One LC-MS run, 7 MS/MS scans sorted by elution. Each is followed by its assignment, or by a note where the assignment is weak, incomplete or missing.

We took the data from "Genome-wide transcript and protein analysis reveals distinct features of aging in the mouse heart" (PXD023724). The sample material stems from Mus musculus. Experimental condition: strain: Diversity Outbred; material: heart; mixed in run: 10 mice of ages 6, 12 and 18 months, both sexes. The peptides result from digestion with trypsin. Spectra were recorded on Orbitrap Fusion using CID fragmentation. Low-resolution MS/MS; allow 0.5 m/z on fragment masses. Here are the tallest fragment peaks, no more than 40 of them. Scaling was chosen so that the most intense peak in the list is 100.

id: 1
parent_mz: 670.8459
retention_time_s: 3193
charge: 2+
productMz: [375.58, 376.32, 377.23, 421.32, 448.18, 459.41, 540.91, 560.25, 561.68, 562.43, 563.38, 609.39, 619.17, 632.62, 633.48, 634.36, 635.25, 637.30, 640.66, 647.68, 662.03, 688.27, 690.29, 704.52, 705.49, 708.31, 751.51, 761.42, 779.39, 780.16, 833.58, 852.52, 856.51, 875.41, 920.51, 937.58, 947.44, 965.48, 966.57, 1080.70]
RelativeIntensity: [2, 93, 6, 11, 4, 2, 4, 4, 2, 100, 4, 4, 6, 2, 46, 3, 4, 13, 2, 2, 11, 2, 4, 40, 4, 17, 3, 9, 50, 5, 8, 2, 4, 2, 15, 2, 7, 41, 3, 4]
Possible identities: {"IFC(+57.02)SEAAWK(+229.16)": 0.99}
Elemental formula: C59[13C]4H94N13[15N]O16S
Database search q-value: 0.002
Ion assignments:
m/z 376.32: y1 +K(+229.16)
m/z 562.43: y2 +W
m/z 633.48: y3 +A
m/z 704.52: y4 +A
m/z 833.58: y5 +E
m/z 920.51: y6 +S
m/z 1080.70: y7 +C(+57.02)
m/z 540.91: y7++
m/z 421.32: b3 +IFC(+57.02)
m/z 637.30: b5 +SE
m/z 708.31: b6 +A
m/z 779.39: b7 +A
m/z 965.48: b8 +W
m/z 690.29: b6-H2O
m/z 761.42: b7-H2O
m/z 947.44: b8-H2O
m/z 609.39: a5
m/z 751.51: a7
m/z 937.58: a8
m/z 662.03: prec-H2O++
m/z 377.23: y1 M+1
m/z 563.38: y2 M+1
m/z 634.36: y3 M+1
m/z 705.49: y4 M+1
m/z 966.57: b8 M+1

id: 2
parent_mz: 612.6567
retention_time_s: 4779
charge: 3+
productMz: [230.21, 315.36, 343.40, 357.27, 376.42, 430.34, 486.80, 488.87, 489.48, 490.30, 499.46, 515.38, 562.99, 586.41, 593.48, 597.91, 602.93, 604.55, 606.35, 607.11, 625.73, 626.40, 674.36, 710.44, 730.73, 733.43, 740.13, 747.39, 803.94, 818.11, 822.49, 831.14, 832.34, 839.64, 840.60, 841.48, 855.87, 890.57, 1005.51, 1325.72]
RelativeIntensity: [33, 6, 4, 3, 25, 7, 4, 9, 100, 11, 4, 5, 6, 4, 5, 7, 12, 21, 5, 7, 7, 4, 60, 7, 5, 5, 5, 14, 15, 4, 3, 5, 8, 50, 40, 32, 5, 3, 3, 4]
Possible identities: {"(+229.16)-LSYTQQMEDLK(+229.16) + a sodium ion in place of a proton (+21.982 Da) (site open)": 0.90}
Ion assignments:
m/z 376.42: y1 +K(+229.16)
m/z 489.48: y2 +L
m/z 626.40: y3 +D(+21.98)
m/z 747.39: y10++
m/z 343.40: b1 +(+229.16)-L
m/z 430.34: b2 +S
m/z 593.48: b3 +Y
m/z 822.49: b5 +TQ
m/z 674.36: b9++
m/z 562.99: y7-H2O++
m/z 315.36: a1
m/z 490.30: y2 M+1

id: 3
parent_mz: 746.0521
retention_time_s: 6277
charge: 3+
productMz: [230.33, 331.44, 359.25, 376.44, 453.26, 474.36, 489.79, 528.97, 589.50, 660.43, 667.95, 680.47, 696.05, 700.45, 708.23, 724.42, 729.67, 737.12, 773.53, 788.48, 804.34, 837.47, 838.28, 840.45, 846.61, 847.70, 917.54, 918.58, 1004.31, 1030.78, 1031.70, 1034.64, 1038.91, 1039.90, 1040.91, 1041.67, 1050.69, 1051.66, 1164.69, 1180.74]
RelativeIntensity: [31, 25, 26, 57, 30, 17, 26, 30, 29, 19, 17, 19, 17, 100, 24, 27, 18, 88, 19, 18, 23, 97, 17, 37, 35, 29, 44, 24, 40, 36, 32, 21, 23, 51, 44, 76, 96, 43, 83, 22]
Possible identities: {"(+229.16)-EIYSDTLESTPMLEK(+229.16) with a sodium ion in place of a proton (+21.982 Da) (unlocalised)": 0.80, "another sequence or form": 0.20}
Ion assignments:
m/z 376.44: y1 +K(+229.16)
m/z 846.61: y5
m/z 474.36: y6++ +T
m/z 1034.64: y7 +S
m/z 700.45: y10++ +TLE(+21.98)
m/z 359.25: b1 +(+229.16)-E
m/z 837.47: b5
m/z 696.05: b10++
m/z 838.28: b5 M+1

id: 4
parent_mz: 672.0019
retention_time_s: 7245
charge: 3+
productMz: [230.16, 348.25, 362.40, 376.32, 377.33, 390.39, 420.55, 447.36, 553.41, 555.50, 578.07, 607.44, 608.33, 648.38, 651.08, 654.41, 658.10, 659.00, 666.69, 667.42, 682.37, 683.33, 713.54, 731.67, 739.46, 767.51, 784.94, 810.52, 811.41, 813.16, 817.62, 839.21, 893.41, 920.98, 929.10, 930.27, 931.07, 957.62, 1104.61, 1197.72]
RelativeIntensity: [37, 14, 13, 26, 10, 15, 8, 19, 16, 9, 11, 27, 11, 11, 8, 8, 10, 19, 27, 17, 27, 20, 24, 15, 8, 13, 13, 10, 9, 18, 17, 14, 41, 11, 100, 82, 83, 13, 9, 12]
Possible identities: no reliable match

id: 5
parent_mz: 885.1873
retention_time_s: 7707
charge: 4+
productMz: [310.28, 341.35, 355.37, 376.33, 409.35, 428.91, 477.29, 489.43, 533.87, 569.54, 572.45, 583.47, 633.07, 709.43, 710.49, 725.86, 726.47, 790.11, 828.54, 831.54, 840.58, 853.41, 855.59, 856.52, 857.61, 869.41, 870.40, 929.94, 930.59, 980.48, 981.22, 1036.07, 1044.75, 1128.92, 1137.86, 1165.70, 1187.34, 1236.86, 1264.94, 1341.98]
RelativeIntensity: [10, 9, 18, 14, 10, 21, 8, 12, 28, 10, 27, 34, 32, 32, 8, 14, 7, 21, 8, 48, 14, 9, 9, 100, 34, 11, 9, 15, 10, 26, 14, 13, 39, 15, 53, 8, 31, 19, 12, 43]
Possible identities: {"(+229.16)-LNDHFPLVVWQTGSGTQTNM(+15.99)NVNEVISNR with a sodium ion in place of a proton (+21.982 Da) (unlocalised)": 0.90}
Ion assignments:
m/z 376.33: y3 +SNR
m/z 489.43: y4 +I
m/z 853.41: y7 +NE(+21.98)V
m/z 929.94: y17++
m/z 980.48: y18++ +T
m/z 1044.75: y19++ +Q
m/z 1137.86: y20++ +W
m/z 1187.34: y21++ +V
m/z 1341.98: y24++ +PLV
m/z 572.45: b3 +(+229.16)-LND
m/z 709.43: b4 +H
m/z 355.37: b4++
m/z 856.52: b5 +F
m/z 428.91: b5++
m/z 1165.70: b8 +PLV
m/z 583.47: b8++
m/z 1264.94: b9 +V
m/z 633.07: b9++
m/z 725.86: b10++ +W
m/z 790.11: b11++ +Q
m/z 840.58: b12++ +T
m/z 869.41: b13++ +G
m/z 828.54: a5
m/z 533.87: b7++ or y9++
m/z 710.49: b4 M+1
m/z 857.61: b5 M+1

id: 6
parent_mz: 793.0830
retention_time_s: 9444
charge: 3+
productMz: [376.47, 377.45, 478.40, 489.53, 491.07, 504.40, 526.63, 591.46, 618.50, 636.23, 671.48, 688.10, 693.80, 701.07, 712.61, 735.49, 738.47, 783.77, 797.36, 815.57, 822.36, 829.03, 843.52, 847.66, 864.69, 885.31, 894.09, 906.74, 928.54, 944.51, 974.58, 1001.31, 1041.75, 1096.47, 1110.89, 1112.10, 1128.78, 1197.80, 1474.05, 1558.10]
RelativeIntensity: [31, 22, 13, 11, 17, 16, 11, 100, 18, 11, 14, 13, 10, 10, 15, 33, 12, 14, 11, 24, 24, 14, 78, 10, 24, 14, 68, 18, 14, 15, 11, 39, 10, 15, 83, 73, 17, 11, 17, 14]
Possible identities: {"(+229.16)-FTQEQSWLSLISDSQK(+229.16) plus a sodium ion in place of a proton (+21.982 Da), site not determined": 0.90}
Ion assignments:
m/z 376.47: y1 +K(+229.16)
m/z 504.40: y2 +Q
m/z 591.46: y3 +S
m/z 815.57: y5 +SD(+21.98)
m/z 928.54: y6 +I
m/z 1041.75: y7 +L
m/z 1128.78: y8 +S
m/z 822.36: y12++
m/z 1001.31: y15++ +TQE
m/z 478.40: b2 +(+229.16)-FT
m/z 735.49: b4 +QE
m/z 894.09: b13++
m/z 885.31: b13-H2O++

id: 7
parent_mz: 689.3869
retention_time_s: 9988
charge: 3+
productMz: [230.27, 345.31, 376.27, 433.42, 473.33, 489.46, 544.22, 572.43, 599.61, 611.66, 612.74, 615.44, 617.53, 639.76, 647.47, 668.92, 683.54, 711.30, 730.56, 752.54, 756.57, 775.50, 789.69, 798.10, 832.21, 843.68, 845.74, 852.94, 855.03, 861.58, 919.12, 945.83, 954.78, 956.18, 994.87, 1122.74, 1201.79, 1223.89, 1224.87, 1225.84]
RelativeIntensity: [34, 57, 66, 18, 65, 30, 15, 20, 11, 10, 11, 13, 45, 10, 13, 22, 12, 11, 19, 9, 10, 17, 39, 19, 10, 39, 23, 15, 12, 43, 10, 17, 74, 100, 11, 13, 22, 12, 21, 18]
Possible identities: {"(+229.16)-DQVDSAVQELLQLK(+229.16) and a sodium ion in place of a proton (+21.982 Da), position not fixed by the fragments": 0.90}
Ion assignments:
m/z 376.27: y1 +K(+229.16)
m/z 489.46: y2 +L
m/z 617.53: y3 +Q
m/z 730.56: y4 +L
m/z 843.68: y5 +L
m/z 1122.74: y7 +QE(+21.98)
m/z 611.66: y8++ +V
m/z 861.58: y13++
m/z 345.31: b1 +(+229.16)-D
m/z 473.33: b2 +Q
m/z 572.43: b3 +V
m/z 612.74: b9++
m/z 668.92: b10++ +L
m/z 789.69: b12++ +LQ
m/z 683.54: prec-H2O+++